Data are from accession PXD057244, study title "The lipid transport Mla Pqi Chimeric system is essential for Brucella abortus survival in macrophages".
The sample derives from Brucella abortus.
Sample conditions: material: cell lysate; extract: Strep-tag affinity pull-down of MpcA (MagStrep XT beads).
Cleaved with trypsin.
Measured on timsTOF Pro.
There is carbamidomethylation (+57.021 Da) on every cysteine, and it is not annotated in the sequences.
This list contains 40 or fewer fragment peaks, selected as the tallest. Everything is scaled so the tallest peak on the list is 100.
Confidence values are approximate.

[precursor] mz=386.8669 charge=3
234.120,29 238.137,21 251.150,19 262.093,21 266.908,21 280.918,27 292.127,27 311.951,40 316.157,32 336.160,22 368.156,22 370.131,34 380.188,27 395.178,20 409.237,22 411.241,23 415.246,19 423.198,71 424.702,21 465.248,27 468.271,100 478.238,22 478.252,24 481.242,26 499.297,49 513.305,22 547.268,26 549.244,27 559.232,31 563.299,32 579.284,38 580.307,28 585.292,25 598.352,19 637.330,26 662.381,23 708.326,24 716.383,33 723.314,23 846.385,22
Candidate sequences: {"SLLHETMEAK": "fairly high"}
Mods: none
Formula: C49H83N13O17S
Intensity explained: 16%
From protein: Glutathione reductase (gor, Q57DB7)
Protein positions: 215-224
Residues whose order the peaks leave open: S1-L3, M7-K10
Interpreted peaks:
y7++: 423.198
y5: 579.284
b5: 580.307
y6: 708.326
y4: 478.238